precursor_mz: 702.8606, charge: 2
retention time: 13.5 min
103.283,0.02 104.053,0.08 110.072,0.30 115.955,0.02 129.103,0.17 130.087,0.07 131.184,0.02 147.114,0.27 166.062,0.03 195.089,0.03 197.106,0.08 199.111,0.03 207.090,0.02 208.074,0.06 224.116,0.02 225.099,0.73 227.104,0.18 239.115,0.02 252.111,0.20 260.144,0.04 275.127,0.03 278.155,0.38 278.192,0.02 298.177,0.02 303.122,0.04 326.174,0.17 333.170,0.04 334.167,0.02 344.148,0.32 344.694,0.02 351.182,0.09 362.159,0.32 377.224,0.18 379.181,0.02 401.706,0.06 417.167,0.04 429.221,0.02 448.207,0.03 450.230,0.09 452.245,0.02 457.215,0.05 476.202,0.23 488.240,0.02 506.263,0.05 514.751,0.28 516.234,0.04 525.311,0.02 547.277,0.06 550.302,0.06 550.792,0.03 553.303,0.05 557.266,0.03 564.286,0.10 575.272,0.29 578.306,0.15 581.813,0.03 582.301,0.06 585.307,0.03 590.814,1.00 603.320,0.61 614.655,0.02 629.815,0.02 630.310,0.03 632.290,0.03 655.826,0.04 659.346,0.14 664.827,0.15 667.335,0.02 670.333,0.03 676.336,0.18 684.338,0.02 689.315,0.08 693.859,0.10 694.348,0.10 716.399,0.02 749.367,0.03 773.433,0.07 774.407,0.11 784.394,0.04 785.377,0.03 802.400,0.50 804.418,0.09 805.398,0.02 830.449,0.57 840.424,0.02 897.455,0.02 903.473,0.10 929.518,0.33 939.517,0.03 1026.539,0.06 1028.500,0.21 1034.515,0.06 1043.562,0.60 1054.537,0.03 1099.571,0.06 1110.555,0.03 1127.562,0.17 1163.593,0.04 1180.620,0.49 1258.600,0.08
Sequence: SHHNVGGLPEVMK (0.99)
Mods: none
Precursor mass error: +6.2 ppm
Share of listed intensity explained: 86%
Bonds covered: 12 of 12
Order not fixed by the main ion series: none
What each peak is: 590.814 -> y11^2; 225.099 -> b2; 603.320 -> y5; 1043.562 -> y10; 830.449 -> y8; 802.400 -> b8; 1180.620 -> y11; 278.155 -> y2; 929.518 -> y9; 362.159 -> b3; 344.148 -> b3-H2O; 110.072 -> imm(H); 575.272 -> b5; 514.751 -> b10^2; 147.114 -> y1; 476.202 -> b4; 1028.500 -> b10; 252.111 -> internal HN; 377.224 -> y3; 227.104 -> internal PE; 1127.562 -> b11; 326.174 -> internal PEV; 129.103 -> y1-H2O; 659.346 -> y12^2; 774.407 -> a8; 564.286 -> b11^2; 693.859 -> precursor-H2O^2; 694.348 -> precursor-NH3^2; 450.230 -> b9^2; 351.182 -> internal HNV; 689.315 -> b7; 1258.600 -> b12; 104.053 -> imm(M); 197.106 -> a2; 773.433 -> y7; 130.087 -> y1-NH3; 547.277 -> a5; 582.301 -> y11-NH3^2; 1026.539 -> y10-NH3; 401.706 -> b8^2; 1099.571 -> a11; 457.215 -> internal PEVM; 506.263 -> y4; 1163.593 -> y11-NH3; 784.394 -> b8-H2O; 260.144 -> y2-H2O; 585.307 -> y5-H2O; 448.207 -> a4; 199.111 -> internal PE-CO; 632.290 -> b6; 785.377 -> b8-NH3; 275.127 -> internal HH; 557.266 -> b5-H2O; 581.813 -> y11-H2O^2; 224.116 -> internal HN-CO; 207.090 -> b2-H2O; 716.399 -> y6; 488.240 -> internal HHNV; 334.167 -> a3

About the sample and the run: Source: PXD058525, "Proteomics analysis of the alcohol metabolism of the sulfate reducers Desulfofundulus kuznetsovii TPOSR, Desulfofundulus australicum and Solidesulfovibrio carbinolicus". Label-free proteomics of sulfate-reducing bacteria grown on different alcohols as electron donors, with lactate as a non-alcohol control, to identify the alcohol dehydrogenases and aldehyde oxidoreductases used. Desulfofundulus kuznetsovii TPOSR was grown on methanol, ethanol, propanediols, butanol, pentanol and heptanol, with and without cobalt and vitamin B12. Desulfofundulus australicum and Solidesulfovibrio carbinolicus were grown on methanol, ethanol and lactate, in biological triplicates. Conditions of this sample: material: cells; genotype: wild type; treatment: electron donor: ethanol; dose: 20 mM; medium: sulfate basal medium with cobalt and vitamin B12; time: mid-exponential phase. The digest was prepared with trypsin. Instrument: Orbitrap Exploris 480; fragmentation: HCD.